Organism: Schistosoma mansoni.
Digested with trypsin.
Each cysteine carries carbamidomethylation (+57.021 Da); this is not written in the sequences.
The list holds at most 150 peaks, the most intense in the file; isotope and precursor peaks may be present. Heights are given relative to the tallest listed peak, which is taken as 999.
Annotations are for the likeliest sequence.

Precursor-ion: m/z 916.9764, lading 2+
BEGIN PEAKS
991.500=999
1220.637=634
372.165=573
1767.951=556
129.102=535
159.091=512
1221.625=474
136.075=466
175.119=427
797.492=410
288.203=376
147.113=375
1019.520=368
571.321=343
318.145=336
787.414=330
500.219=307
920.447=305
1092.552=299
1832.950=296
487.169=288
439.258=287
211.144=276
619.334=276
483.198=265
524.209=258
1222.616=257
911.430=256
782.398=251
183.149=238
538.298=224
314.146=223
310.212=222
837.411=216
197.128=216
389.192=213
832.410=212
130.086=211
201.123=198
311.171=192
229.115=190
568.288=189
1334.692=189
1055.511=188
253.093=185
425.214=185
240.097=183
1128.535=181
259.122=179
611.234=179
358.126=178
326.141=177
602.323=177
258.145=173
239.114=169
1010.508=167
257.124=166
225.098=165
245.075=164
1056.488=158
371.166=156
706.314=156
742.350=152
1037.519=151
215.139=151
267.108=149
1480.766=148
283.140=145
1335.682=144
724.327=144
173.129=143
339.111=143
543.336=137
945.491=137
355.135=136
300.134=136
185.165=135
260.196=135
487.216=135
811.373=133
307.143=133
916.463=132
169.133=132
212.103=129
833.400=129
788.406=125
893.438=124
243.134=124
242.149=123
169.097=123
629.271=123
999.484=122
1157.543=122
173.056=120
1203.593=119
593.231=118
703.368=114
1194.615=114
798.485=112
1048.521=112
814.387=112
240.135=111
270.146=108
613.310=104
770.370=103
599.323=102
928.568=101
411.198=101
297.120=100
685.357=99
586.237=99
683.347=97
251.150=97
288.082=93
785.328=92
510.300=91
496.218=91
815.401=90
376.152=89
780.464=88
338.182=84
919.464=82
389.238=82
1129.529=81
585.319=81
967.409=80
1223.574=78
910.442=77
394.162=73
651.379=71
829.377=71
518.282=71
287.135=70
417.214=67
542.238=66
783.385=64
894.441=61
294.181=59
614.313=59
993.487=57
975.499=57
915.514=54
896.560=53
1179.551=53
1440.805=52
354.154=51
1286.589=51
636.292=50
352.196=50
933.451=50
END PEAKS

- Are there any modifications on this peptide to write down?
  No reportable modification.

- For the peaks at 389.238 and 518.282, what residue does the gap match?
  The step is 129.044; glutamate (E) has residue mass 129.043 and matches it.

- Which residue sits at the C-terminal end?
  Lysine (K).

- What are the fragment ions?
  147.11 is y1 +K, 389.24 is y3 +IE, 518.28 is y4 +E, 619.33 is y5 +T, 782.40 is y6 +Y, 911.43 is y7 +E, 1010.51 is y8 +V, 1220.64 is y10 +PI, 372.17 is b3 +WGQ, 500.22 is b4 +Q, 613.31 is b5 +I, 129.10 is y1-H2O, 130.09 is y1-NH3, 258.15 is y2-H2O, 893.44 is y7-H2O, 993.49 is y8-NH3, 1203.59 is y10-NH3, 354.15 is b3-H2O, 355.14 is b3-NH3, 483.20 is b4-NH3, 1832.95 is p, 310.21 is internal PIV, 314.15 is internal GQQ, 376.15 is internal EYT-H2O, 394.16 is internal EYT, 703.37 is internal PIVEYT, 136.08 is imm Y, 159.09 is imm W, 614.31 is b5 iso1, 894.44 is y7-H2O iso1

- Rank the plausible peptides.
  WGQQIPIVEYTEIEK
Posterior probability: 99%

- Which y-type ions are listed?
  y1, y3, y4, y5, y6, y7, y8 and y10.